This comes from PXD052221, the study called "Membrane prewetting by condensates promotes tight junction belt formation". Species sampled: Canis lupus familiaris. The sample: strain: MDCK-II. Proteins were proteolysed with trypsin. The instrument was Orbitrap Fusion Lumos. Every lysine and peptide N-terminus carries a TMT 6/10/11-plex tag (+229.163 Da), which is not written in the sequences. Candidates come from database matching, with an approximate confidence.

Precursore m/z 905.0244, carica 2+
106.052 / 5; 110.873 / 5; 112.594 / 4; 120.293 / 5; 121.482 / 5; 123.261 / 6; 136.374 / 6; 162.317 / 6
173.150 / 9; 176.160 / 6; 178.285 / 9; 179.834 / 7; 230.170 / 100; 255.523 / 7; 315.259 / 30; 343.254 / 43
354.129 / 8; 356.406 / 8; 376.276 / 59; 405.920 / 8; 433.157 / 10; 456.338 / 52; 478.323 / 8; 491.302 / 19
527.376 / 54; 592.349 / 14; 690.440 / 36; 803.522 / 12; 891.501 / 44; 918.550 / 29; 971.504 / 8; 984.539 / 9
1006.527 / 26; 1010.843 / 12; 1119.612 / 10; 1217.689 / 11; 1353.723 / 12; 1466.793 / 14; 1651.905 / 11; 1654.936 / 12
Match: ILAYIDGLETDK, high, 99%
PTMs: only the fixed ones
Formula: C77[13C]8H139N15[15N]2O25
Theoretical neutral mass: 1808.0337 Da
Explained intensity: 75%
Cleavages seen: 9 of 11
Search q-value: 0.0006
From protein: N-terminal kinase-like protein (SCYL1, A0A8C0N3H9)
Species: Canis lupus
Measured neutral mass: 1808.034 Da
Specificity: one end was not made by the enzyme
Assigned peaks:
106.052 / 5 ?; 110.873 / 5 ?; 112.594 / 4 ?; 120.293 / 5 ?; 121.482 / 5 ?; 123.261 / 6 ?; 136.374 / 6 ?; 162.317 / 6 ?
173.150 / 9 ?; 176.160 / 6 ?; 178.285 / 9 ?; 179.834 / 7 ?; 230.170 / 100 whole tag; 255.523 / 7 ?; 315.259 / 30 a1; 343.254 / 43 b1
354.129 / 8 ?; 356.406 / 8 ?; 376.276 / 59 y1; 405.920 / 8 ?; 433.157 / 10 ?; 456.338 / 52 b2; 478.323 / 8 ?; 491.302 / 19 y2
527.376 / 54 b3; 592.349 / 14 y3; 690.440 / 36 b4; 803.522 / 12 b5; 891.501 / 44 y6; 918.550 / 29 b6; 971.504 / 8 ?; 984.539 / 9 ?
1006.527 / 26 y7; 1010.843 / 12 ?; 1119.612 / 10 y8; 1217.689 / 11 b9; 1353.723 / 12 ?; 1466.793 / 14 y11; 1651.905 / 11 ?; 1654.936 / 12 ?